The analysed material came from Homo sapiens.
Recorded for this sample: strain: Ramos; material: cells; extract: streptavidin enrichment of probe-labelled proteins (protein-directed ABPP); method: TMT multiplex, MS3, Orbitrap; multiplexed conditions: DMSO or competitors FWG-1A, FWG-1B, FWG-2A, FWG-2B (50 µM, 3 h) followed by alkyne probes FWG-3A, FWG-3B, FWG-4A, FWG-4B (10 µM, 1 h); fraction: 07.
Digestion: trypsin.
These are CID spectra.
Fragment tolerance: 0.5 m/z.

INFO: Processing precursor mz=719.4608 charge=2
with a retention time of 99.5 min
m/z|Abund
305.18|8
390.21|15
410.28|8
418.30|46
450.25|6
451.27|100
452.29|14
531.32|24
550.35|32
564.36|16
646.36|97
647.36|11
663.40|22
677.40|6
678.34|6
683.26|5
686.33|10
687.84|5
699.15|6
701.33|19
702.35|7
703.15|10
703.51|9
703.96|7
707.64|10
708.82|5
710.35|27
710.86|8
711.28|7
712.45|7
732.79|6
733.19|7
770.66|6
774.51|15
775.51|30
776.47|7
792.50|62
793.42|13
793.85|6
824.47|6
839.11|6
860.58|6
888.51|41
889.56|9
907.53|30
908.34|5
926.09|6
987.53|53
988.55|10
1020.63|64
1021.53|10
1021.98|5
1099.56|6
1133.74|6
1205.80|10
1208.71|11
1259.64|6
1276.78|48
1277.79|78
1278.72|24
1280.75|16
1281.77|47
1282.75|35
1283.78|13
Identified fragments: {"451.27": "y1", "550.35": "y2", "663.40": "y3", "792.50": "y4", "907.53": "y5", "1020.63": "y6", "418.30": "b1", "531.32": "b2", "646.36": "b3", "888.51": "b5", "987.53": "b6", "774.51": "y4-H2O", "390.21": "a1", "860.58": "a5", "775.51": "b4 or y4-NH3", "710.35": "prec-H2O^2", "452.29": "y1 isotope", "647.36": "b3 isotope", "793.42": "y4 isotope", "889.56": "b5 isotope", "908.34": "y5 isotope", "988.55": "b6 isotope", "1021.53": "y6 isotope"}
Proposed sequence: (+304.21)-ILDELVK(+304.21) (prob. 99%)
Modified residues: a TMTpro tag on the N-terminus and a TMTpro tag on K7 | Precursor error: -2.0 ppm | Intensity explained: 59% | Order not fixed by the main ion series: none